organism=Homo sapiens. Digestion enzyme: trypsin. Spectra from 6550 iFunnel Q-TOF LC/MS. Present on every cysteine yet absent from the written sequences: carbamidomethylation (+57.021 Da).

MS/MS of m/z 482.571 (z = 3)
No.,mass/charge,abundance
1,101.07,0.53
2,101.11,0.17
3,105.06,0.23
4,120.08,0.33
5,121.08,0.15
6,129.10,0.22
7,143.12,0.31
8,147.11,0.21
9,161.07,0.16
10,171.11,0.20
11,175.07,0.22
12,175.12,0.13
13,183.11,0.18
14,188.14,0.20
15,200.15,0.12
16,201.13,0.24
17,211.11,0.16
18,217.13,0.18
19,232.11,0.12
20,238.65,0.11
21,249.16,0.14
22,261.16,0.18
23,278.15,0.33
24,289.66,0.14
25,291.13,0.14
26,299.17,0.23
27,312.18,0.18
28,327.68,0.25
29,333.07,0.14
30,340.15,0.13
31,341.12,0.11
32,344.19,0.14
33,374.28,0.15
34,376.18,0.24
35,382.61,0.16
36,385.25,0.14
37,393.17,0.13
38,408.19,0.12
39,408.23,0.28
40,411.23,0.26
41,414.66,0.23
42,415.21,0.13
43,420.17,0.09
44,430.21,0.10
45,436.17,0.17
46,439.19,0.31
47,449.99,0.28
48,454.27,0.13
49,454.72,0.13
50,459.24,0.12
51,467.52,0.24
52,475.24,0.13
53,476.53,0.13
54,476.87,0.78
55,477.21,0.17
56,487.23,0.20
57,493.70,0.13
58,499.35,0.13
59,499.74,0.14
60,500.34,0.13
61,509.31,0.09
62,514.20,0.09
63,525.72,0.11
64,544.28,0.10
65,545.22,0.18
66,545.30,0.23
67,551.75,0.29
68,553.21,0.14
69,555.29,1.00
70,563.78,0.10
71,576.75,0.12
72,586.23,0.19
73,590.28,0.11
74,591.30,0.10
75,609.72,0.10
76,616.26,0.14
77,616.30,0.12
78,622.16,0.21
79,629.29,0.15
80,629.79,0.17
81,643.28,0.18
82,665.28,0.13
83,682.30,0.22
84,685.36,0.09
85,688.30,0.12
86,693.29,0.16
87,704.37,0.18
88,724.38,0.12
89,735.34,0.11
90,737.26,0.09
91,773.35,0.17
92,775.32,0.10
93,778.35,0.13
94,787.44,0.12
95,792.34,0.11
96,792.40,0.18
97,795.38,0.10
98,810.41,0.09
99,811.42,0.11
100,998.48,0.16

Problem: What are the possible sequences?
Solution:
  AVQMGMSSVFFNK, probability 0.99

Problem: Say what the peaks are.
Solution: {"147.11": "y1", "261.16": "y2", "408.23": "y3", "555.29": "y4", "278.15": "y4^2", "327.68": "y5^2", "171.11": "b2", "299.17": "b3", "430.21": "b4", "487.23": "b5", "792.34": "b8", "129.10": "y1-18", "810.41": "y7-18", "998.48": "y9-18", "499.74": "y9-18^2", "629.29": "y11-18^2", "629.79": "y11-17^2", "775.32": "b8-17", "143.12": "a2", "459.24": "a5", "101.07": "immonium Q", "101.11": "immonium K", "120.08": "immonium F"}

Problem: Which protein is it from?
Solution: Cytosolic 10-formyltetrahydrofolate dehydrogenase (ALDH1L1, O75891), residues 691 to 703.

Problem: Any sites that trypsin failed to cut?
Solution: Missed cleavages: none.

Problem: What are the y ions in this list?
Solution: y1, y2, y3, y4 and y5.

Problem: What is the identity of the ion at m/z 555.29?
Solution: The ion y4 accounts for m/z 555.29: the last 4 residues (FFNK), charge 1+.